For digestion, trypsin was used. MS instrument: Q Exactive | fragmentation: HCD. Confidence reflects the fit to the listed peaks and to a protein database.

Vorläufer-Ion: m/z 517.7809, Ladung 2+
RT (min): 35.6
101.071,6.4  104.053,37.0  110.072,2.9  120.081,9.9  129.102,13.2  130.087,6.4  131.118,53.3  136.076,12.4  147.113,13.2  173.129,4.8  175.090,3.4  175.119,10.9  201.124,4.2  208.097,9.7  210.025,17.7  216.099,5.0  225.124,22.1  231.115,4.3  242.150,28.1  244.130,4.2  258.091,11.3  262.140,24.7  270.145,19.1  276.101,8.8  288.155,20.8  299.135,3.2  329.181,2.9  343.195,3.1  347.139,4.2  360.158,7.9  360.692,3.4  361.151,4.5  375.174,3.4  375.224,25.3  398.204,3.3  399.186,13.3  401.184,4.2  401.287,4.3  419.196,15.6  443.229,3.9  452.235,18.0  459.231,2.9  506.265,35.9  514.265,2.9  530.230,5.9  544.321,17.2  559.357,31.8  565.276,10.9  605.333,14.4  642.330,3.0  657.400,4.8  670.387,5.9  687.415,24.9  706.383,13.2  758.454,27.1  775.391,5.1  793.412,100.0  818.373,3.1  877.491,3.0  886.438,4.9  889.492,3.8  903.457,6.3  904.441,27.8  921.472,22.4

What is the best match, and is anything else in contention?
{"IQSTVMLDK": "very high"}

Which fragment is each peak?
y1 147.113
y2 262.140
y3 375.224
y4 506.265
y5 605.333
y6 706.383
y7 793.412
y8 921.472
b2 242.150
b3 329.181
y1-H2O 129.102
y1-NH3 130.087
y2-H2O 244.130
y8-H2O 903.457
y8-NH3 904.441
y8-H2O²⁺ 452.235
b2-NH3 225.124
b6-H2O 642.330
internal-TV-CO 173.129
internal-TV 201.124
internal-QS 216.099
internal-VM 231.115
internal-STV-H2O 270.145
internal-STV 288.155
internal-MLD 360.158
internal-STVM 419.196
internal-VMLD 459.231
imm Q 101.071
imm M 104.053

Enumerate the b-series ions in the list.
b2 and b3.

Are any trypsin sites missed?
None.

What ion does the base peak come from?
The ion y7 gives the peak at m/z 793.412; it corresponds to the last 7 residues (STVMLDK), charge 1+.

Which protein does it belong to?
Signal transducer and activator of transcription 1-alpha/beta (STAT1, P42224), residues 130 to 138.